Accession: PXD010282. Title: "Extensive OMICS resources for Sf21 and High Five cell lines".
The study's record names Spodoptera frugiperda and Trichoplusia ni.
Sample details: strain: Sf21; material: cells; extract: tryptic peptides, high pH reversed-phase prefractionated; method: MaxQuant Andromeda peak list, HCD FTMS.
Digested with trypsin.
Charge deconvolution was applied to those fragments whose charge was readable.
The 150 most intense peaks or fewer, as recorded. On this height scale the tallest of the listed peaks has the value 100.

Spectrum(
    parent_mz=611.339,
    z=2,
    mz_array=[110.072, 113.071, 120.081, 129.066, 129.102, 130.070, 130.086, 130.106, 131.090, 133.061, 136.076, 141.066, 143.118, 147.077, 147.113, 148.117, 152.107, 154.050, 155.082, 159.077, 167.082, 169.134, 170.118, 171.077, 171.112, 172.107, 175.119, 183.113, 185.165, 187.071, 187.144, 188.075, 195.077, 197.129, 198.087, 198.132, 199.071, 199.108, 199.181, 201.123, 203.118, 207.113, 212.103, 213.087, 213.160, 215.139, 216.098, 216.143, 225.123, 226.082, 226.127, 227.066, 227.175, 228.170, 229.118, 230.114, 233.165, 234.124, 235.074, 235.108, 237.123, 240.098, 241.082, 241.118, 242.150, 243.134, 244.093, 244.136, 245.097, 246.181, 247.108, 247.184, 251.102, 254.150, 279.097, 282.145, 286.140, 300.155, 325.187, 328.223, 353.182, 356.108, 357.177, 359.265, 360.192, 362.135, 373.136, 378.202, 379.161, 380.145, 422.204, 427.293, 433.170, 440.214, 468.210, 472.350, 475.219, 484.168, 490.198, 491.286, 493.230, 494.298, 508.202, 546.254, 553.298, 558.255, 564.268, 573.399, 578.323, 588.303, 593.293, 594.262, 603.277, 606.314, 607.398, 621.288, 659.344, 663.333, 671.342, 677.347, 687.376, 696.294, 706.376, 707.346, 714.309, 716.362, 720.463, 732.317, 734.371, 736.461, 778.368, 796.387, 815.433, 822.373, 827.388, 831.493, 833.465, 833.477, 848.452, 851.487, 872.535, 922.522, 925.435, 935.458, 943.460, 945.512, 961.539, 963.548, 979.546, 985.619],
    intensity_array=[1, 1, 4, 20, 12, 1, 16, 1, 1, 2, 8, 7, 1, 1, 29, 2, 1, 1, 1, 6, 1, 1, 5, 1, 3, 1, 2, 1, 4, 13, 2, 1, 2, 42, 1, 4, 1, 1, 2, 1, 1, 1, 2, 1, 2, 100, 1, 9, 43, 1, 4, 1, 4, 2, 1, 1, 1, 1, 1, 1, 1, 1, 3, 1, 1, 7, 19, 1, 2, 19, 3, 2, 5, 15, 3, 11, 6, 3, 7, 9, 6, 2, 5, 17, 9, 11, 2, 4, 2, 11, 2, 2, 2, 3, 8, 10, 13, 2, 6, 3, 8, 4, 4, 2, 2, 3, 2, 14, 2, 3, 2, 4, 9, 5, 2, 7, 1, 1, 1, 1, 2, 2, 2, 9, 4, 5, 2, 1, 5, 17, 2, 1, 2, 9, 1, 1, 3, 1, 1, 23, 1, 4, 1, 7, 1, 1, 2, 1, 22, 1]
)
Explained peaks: 147.113 y(1) +K, 246.181 y(2) +V, 359.265 y(3) +L, 472.350 y(4) +L, 573.399 y(5) +T, 736.461 y(6) +Y, 851.487 y(7) +D, 922.522 y(8) +A, 979.546 y(9) +G, 243.134 b(2) +EL, 300.155 b(3) +G, 129.102 y(1)-H2O, 130.086 y(1)-NH3, 228.170 y(2)-H2O, 833.477 y(7)-H2O, 961.539 y(9)-H2O, 225.123 b(2)-H2O, 282.145 b(3)-H2O, 353.182 b(4)-H2O, 468.210 b(5)-H2O, 732.317 b(7)-H2O, 215.139 a(2), 129.066 internal-GA, 143.118 internal-LG-CO, 159.077 internal-AD-CO, 171.112 internal-LG, 185.165 internal-LV-CO, 187.071 internal-AD, 199.181 internal-LL-CO, 213.160 internal-LV, 227.175 internal-LL, 242.150 internal-LGA, 244.093 internal-GAD, 251.102 internal-DY-CO, 279.097 internal-DY, 328.223 internal-TLL, 357.177 internal-LGAD, 360.192 internal-YTL-H2O, 362.135 internal-DYT-H2O, 378.202 internal-YTL, 380.145 internal-DYT, 427.293 internal-TLLV, 491.286 internal-YTLL, 493.230 internal-DYTL, 136.076 immonium Y, 130.070 internal-GA isotope, 130.106 y(1)-H2O isotope, 131.090 y(1)-NH3 isotope, 148.117 y(1) isotope, 188.075 internal-AD isotope, 216.143 a(2) isotope, 226.127 b(2)-H2O isotope, 244.136 b(2) isotope, 245.097 internal-GAD isotope, 247.184 y(2) isotope
Possible sequences:
  ELGADYTLLVK (0.99)
PTMs: none
Elemental formula: C56H92N12O18
Matched intensity: 66%
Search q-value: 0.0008
Order not shown by the fragments: E1-L2